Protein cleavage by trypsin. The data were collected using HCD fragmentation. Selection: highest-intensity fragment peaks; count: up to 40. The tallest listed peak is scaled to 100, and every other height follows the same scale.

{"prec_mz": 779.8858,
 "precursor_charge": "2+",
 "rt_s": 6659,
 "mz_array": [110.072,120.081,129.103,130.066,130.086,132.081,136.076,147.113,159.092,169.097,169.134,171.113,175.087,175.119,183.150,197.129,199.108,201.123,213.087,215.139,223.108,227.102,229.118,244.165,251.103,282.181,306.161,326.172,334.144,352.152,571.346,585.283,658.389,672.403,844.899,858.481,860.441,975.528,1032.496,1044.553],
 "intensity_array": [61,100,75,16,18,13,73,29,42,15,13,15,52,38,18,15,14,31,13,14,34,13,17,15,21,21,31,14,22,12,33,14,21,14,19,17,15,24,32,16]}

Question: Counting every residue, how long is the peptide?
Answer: Peptide length = 12 residues.

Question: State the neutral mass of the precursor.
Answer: 1557.757 Da = 2 × (m/z − 1.00728).

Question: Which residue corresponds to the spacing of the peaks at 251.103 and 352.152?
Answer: Delta = 101.049; match: threonine (T) (residue mass 101.048).

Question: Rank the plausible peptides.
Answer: SYTYWWTPEVVK
Chance of being right: 99%

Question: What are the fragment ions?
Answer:
147.113 → y1+
571.346 → y5+
672.403 → y6+
858.481 → y7+
1044.553 → y8+
251.103 → b2+
352.152 → b3+
129.103 → y1-H2O+
130.086 → y1-NH3+
334.144 → b3-H2O+
223.108 → a2+
326.172 → int(PEV)
136.076 → imm. Y
159.092 → imm. W

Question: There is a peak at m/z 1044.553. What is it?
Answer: The peak at m/z 1044.553 belongs to y8+, i.e. the last 8 residues (WWTPEVVK), charge 1+.